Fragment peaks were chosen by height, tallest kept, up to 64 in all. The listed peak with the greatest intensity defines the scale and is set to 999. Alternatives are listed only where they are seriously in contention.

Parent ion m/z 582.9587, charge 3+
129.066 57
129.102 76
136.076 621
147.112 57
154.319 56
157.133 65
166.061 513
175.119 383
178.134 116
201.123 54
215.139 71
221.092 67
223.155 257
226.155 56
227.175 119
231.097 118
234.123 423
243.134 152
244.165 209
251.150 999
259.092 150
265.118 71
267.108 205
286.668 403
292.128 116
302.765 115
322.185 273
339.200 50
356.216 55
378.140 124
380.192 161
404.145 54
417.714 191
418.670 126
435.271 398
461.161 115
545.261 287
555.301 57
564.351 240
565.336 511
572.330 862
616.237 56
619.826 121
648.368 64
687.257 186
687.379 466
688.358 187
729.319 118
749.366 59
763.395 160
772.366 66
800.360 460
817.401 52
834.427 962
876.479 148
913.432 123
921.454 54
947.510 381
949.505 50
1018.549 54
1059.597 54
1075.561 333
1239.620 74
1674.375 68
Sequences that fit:
1. IHEEYGAIFDHLFR 0.99
Mods: none
Elemental formula: C82H115N21O22
Calculated monoisotopic mass: 1745.8526 Da
Mass error: +1.0 ppm
Matched intensity: 62%
Cleavages seen: 12 of 13
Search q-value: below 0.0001
Annotated peaks:
175.119: y1 +R
322.185: y2 +F
435.271: y3 +L
572.330: y4 +H
286.668: y4^2
834.427: y6 +FD
417.714: y6^2
947.510: y7 +I
1018.549: y8 +A
1075.561: y9 +G
619.826: y10^2 +Y
817.401: y13^2 +HEE
545.261: y13^3
251.150: b2 +IH
380.192: b3 +E
729.319: b6 +EYG
800.360: b7 +A
913.432: b8 +I
555.301: y4-17
223.155: a2
772.366: a7
129.066: internal-GA
221.092: internal-YG
231.097: internal-EE-28
259.092: internal-EE
267.108: internal-HE
292.128: internal-YGA
136.076: Y immonium

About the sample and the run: Sample source (organism): Drosophila melanogaster. Recorded for this sample: material: flight muscle. Digestion protease: trypsin. Instrument and fragmentation method: Q Exactive HF, HCD.